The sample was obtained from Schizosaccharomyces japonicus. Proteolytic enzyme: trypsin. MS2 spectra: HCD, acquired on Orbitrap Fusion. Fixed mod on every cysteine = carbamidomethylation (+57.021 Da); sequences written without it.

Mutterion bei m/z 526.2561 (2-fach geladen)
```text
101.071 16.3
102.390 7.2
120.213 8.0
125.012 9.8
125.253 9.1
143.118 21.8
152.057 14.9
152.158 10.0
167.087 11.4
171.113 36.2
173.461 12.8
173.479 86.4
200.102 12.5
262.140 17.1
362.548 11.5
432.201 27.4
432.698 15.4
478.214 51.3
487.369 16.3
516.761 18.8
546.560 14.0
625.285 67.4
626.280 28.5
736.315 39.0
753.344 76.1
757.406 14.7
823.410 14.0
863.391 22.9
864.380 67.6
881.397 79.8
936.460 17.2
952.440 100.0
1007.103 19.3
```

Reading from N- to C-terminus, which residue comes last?
Lysine, symbol K.

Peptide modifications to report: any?
No.

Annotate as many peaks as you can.
262.140 y2 +DK
478.214 y4 +SE
625.285 y5 +F
753.344 y6 +Q
881.397 y7 +Q
952.440 y8 +A
171.113 b2 +VA
736.315 y6-NH3
863.391 y7-H2O
864.380 y7-NH3
432.201 y7-H2O^2
432.698 y7-NH3^2
143.118 a2
200.102 internal-AQ
101.071 imm. Q

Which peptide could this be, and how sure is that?
VAQQFSEDK 0.99

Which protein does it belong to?
Peptidyl-prolyl cis-trans isomerase (SJAG_00950, B6JX24), residues 39 to 47.

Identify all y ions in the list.
y2, y4, y5, y6, y7 and y8.